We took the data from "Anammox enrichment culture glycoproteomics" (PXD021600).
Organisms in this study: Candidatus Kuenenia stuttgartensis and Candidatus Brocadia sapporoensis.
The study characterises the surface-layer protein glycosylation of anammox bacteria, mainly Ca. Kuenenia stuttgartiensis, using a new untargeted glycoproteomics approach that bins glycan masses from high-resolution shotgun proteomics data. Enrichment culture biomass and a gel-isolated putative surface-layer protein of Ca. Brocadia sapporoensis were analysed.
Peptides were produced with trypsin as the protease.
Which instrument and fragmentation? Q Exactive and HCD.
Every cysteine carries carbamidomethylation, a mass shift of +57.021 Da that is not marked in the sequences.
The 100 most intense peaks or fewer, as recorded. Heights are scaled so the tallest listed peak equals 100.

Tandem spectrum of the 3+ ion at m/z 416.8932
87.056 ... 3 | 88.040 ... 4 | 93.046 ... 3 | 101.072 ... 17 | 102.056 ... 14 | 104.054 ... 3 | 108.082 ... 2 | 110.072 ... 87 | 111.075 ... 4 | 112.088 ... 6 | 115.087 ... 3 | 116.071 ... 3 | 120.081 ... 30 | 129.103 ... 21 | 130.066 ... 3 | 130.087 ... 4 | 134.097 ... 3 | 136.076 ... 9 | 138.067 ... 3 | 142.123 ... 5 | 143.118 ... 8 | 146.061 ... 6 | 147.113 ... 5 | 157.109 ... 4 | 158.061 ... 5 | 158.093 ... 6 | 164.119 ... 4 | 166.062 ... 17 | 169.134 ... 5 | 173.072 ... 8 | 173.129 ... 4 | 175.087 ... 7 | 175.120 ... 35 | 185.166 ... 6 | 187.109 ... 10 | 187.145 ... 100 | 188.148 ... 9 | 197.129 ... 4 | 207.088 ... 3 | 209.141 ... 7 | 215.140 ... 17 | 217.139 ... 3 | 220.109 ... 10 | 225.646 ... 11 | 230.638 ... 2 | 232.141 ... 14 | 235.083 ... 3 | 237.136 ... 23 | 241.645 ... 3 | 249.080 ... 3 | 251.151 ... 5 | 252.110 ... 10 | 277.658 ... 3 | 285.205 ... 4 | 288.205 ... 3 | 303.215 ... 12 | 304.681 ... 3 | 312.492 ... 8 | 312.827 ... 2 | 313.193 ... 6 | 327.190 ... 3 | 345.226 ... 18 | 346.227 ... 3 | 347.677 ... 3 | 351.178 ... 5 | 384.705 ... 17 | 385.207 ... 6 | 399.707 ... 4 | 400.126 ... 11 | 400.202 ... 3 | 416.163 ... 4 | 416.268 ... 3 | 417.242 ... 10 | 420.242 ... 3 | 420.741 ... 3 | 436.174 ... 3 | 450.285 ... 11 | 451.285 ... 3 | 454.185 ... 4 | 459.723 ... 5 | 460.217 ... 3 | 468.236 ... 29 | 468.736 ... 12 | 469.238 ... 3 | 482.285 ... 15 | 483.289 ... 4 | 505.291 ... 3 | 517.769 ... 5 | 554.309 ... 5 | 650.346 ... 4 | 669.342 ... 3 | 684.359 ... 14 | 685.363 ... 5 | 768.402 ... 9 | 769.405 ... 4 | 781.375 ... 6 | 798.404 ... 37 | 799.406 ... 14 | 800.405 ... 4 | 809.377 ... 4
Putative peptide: TLVHNW[+15.9949]HLGR
Probability correct: 0.90
PTMs: oxidation on W6
Calculated monoisotopic mass: 1247.6523 Da
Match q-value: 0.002
From protein: Nitrite oxidoreductase subunit B (narH, Q1PZD5)
Location: 2-11
Species: Kuenenia stuttgartiensis
Ions assigned: [(187.145, "a(2)"), (110.072, "H immonium"), (798.404, "y(6)"), (175.120, "y(1)"), (468.236, "y(7)(2+)"), (237.136, "internal-VH"), (345.226, "y(3)"), (215.140, "b(2)"), (482.285, "y(4)"), (232.141, "y(2)"), (799.406, "y(6) isotope"), (684.359, "y(5)"), (468.736, "y(7)(2+) isotope"), (252.110, "internal-HN"), (188.148, "a(2) isotope"), (312.492, "y(7)(3+)"), (209.141, "internal-VH-CO"), (112.088, "R-NH3 immonium"), (781.375, "y(6)-NH3"), (158.093, "y(1)-NH3"), (685.363, "y(5) isotope"), (351.178, "internal-VHN"), (459.723, "y(7)-NH3(2+)"), (517.769, "y(8)(2+)"), (251.151, "internal-HL"), (454.185, "internal-HNW[+15.9949]"), (399.707, "y(6)(2+)"), (483.289, "y(4) isotope"), (800.405, "y(6) 2nd isotope"), (157.109, "y(1)-H2O"), (197.129, "b(2)-H2O"), (111.075, "H immonium isotope"), (87.056, "N immonium"), (241.645, "y(4)(2+)"), (469.238, "y(7)(2+) 2nd isotope"), (346.227, "y(3) isotope"), (312.827, "y(7)(3+) isotope")]